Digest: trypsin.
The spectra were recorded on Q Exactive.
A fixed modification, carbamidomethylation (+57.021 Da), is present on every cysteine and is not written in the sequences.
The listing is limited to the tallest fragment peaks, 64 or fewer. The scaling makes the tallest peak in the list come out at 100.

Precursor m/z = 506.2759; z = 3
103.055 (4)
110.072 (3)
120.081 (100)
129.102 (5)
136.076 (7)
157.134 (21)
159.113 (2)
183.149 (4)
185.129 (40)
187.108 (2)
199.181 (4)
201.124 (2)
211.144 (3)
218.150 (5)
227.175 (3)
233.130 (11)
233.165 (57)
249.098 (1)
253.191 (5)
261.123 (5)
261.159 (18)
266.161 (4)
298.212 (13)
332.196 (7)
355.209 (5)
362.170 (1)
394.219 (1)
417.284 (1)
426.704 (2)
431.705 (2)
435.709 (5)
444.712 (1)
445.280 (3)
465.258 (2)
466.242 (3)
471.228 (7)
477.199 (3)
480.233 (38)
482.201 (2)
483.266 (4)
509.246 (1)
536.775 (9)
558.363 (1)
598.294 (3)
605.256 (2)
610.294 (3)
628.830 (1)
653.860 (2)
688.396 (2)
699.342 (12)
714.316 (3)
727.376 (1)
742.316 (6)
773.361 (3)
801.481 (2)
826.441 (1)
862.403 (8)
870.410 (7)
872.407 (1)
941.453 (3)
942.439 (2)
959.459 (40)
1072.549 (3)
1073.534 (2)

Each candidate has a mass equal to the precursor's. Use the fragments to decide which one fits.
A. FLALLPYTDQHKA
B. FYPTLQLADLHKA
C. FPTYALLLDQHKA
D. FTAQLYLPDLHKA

Answer: A (FLALLPYTDQHKA).

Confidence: near certain, 99%
Identified fragments:
110.072: imm H
120.081: imm F
136.076: imm Y
157.134: int(LA-CO)
183.149: int(LP-CO)
185.129: int(LA)
199.181: int(LL-CO)
201.124: y2-NH3
211.144: int(LP)
218.150: y2
227.175: int(LL)
233.130: int(PY-CO)
233.165: a2
261.123: int(PY)
261.159: b2
266.161: int(HK)
298.212: int(LAL)
332.196: b3
355.209: y3
362.170: int(PYT)
394.219: int(QHK)
417.284: a4
431.705: y7^2+
445.280: b4
465.258: y4-H2O
466.242: y4-NH3
471.228: y8-H2O^2+
477.199: int(PYTD)
480.233: y8^2+
482.201: int(TDQH)
483.266: y4
509.246: int(DQHK)
536.775: y9^2+
558.363: b5
598.294: y5
605.256: int(PYTDQ)
628.830: y11^2+
699.342: y6
742.316: int(PYTDQH)
862.403: y7
941.453: y8-H2O
942.439: y8-NH3
959.459: y8
1072.549: y9